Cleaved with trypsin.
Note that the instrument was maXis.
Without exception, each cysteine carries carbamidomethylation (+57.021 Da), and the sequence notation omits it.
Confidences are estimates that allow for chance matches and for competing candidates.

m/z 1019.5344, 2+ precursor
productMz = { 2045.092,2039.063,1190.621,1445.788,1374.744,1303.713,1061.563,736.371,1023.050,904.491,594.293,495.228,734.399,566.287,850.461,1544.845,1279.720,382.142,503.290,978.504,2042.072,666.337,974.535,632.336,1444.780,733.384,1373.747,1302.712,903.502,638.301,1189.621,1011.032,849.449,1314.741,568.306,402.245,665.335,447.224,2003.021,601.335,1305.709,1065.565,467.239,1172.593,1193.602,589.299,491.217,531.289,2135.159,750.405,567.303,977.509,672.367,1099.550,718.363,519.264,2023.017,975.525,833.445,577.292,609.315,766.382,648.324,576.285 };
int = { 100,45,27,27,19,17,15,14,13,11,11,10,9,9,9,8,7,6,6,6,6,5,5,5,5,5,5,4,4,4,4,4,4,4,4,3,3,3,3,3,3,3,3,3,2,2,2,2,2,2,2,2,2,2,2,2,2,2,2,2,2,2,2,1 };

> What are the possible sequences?
FSM(ox)LVAAIQSAGLTETLNR
Conf.: 99%

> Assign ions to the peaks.
  402.245 y3
  503.290 y4
  632.336 y5
  733.384 y6
  903.502 y8
  974.535 y9
  1061.563 y10
  531.289 y10++
  1189.621 y11
  1302.712 y12
  1373.747 y13
  1444.780 y14
  382.142 b3
  495.228 b4
  594.293 b5
  665.335 b6
  736.371 b7
  849.449 b8
  977.509 b9
  1305.709 b13
  1172.593 y11-NH3
  576.285 b5-H2O
  601.335 b6-CH4SO
  718.363 b7-H2O
  1011.032 parent-NH3++